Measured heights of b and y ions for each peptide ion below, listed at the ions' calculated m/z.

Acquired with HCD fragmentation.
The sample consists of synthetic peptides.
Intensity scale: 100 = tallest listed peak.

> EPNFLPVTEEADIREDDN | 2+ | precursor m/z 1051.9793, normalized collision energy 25
1762.813; 1% (y15)
1615.745; 7% (y14)
1502.661; 100% (y13)
1405.608; 3% (y12)
1342.616; 2% (b12)
1306.539; 16% (y11)
1205.492; 7% (y10)
1076.449; 7% (y9)
1027.510; 1% (b9)
987.458; 4% (y17(2+))
985.953; 2% (b17(2+))
947.406; 6% (y8)
938.932; 1% (y16(2+))
898.467; 1% (b8)
876.369; 5% (y7)
808.376; 7% (y14(2+))
797.419; 3% (b7)
761.342; 15% (y6)
751.834; 28% (y13(2+))
698.351; 1% (b6)
648.258; 12% (y5)
601.298; 48% (b5)
492.157; 1% (y4)
488.214; 19% (b4)
341.146; 4% (b3)
227.103; 1% (b2)

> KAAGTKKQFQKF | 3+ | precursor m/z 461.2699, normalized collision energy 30
825.462; 11% (y6)
697.367; 9% (y5)
627.354; 100% (y11(2+))
608.862; 27% (b11(2+))
591.835; 67% (y10(2+))
569.308; 13% (y4)
557.341; 13% (b6)
556.317; 20% (y9(2+))
544.814; 47% (b10(2+))
527.806; 9% (y8(2+))
480.785; 9% (b9(2+))
429.246; 4% (b5)
422.240; 7% (y3)
413.235; 9% (y6(2+))
407.251; 4% (b8(2+))
343.221; 7% (b7(2+))
294.181; 36% (y2)
200.139; 9% (b2)
166.086; 44% (y1)

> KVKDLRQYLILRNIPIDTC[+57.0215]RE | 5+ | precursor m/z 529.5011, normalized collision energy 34
877.544; 3% (b14(2+))
821.002; 4% (b13(2+))
793.351; 2% (y6)
763.980; 4% (b12(2+))
693.753; 3% (b17(3+))
685.930; 1% (b11(2+))
680.267; 42% (y5)
655.410; 2% (b16(3+))
629.388; 3% (b10(2+))
617.716; 7% (b15(3+))
585.365; 100% (b14(3+))
572.846; 10% (b9(2+))
565.240; 30% (y4)
547.670; 68% (b13(3+))
516.303; 4% (b8(2+))
509.656; 3% (b12(3+))
471.293; 8% (b4)
464.192; 16% (y3)
445.705; 1% (y7(2+))
382.233; 2% (b9(3+))
340.637; 2% (y5(2+))
304.162; 3% (y2)
283.124; 5% (y4(2+))
228.171; 2% (b2)
148.060; 2% (y1)

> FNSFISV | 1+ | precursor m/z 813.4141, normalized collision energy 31
609.303; 6% (b5)
496.219; 18% (b4)
349.151; 100% (b3)
318.202; 5% (y3)
262.119; 74% (b2)
205.118; 10% (y2)

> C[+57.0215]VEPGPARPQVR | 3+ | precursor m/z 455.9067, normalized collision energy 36
603.341; 7% (y11(2+))
553.807; 18% (y10(2+))
499.299; 18% (y4)
489.286; 100% (y9(2+))
440.759; 13% (y8(2+))
412.248; 4% (y7(2+))
389.149; 3% (b3)
260.106; 11% (b2)
175.119; 23% (y1)

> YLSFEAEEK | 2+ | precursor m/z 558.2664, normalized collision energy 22
952.462; 6% (y8)
840.377; 30% (b7)
839.378; 100% (y7)
752.346; 10% (y6)
605.278; 6% (y5)
476.735; 2% (y8(2+))
476.235; 4% (y4)
420.193; 3% (y7(2+))
405.198; 1% (y3)
364.187; 9% (b3)
277.155; 79% (b2)
276.155; 4% (y2)
147.113; 2% (y1)

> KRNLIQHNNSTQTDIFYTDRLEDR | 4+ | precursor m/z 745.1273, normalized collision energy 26
987.464; 50% (y16(2+))
930.442; 50% (y15(2+))
742.345; 50% (y18(3+))
664.336; 50% (y10(2+))
502.791; 100% (b8(2+))
445.770; 50% (b7(2+))
175.119; 50% (y1)

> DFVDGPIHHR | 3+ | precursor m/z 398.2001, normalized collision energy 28
831.422; 10% (y7)
716.395; 14% (y6)
659.374; 7% (y5)
562.321; 12% (y4)
539.283; 1% (y9(2+))
465.749; 48% (y8(2+))
449.237; 38% (y3)
416.215; 65% (y7(2+))
362.171; 1% (b3)
358.701; 100% (y6(2+))
330.190; 20% (y5(2+))
312.178; 25% (y2)
281.664; 1% (y4(2+))
263.103; 24% (b2)
225.122; 6% (y3(2+))
175.119; 16% (y1)

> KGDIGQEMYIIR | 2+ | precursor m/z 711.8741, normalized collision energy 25
1294.646; 70% (y11)
1248.629; 18% (b11)
1237.625; 22% (y10)
1135.545; 15% (b10)
1122.598; 49% (y9)
1022.461; 11% (b9)
1009.514; 100% (y8)
952.492; 20% (y7)
859.398; 8% (b8)
824.433; 26% (y6)
728.357; 15% (b7)
695.391; 30% (y5)
647.827; 6% (y11(2+))
619.316; 4% (y10(2+))
599.315; 6% (b6)
564.350; 17% (y4)
471.256; 7% (b5)
414.235; 36% (b4)
401.287; 12% (y3)
301.151; 48% (b3)
288.203; 8% (y2)
186.124; 8% (b2)
175.119; 39% (y1)

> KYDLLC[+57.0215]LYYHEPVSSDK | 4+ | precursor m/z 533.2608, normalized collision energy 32
1224.553; 8% (y10)
1061.490; 18% (y9)
906.475; 5% (b7)
898.427; 33% (y8)
798.382; 2% (b12(2+))
793.391; 21% (b6)
761.368; 33% (y7)
749.855; 47% (b11(2+))
749.338; 44% (y12(2+))
669.322; 53% (y11(2+))
633.361; 76% (b5)
632.325; 83% (y6)
612.780; 68% (y10(2+))
535.272; 8% (y5)
531.249; 52% (y9(2+))
520.277; 100% (b4)
500.239; 6% (b11(3+))
499.894; 5% (y12(3+))
449.717; 68% (y8(2+))
436.204; 44% (y4)
407.193; 21% (b3)
397.199; 3% (b6(2+))
349.172; 15% (y3)
317.184; 3% (b5(2+))
316.666; 8% (y6(2+))
300.147; 3% (y8(3+))
292.166; 5% (b2)
262.140; 12% (y2)
147.113; 35% (y1)

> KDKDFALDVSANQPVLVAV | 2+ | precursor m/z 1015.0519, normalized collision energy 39
1432.707; 16% (b13)
1304.648; 17% (b12)
1190.605; 29% (b11)
1119.568; 23% (b10)
1032.536; 75% (b9)
933.468; 100% (b8)
818.441; 98% (b7)
765.383; 24% (b14(2+))
716.857; 63% (b13(2+))
705.357; 92% (b6)
652.828; 30% (b12(2+))
634.320; 58% (b5)
560.288; 16% (b10(2+))
516.772; 18% (b9(2+))
487.251; 43% (b4)
372.224; 30% (b3)
288.192; 6% (y3)
244.129; 54% (b2)
189.123; 70% (y2)
118.086; 20% (y1)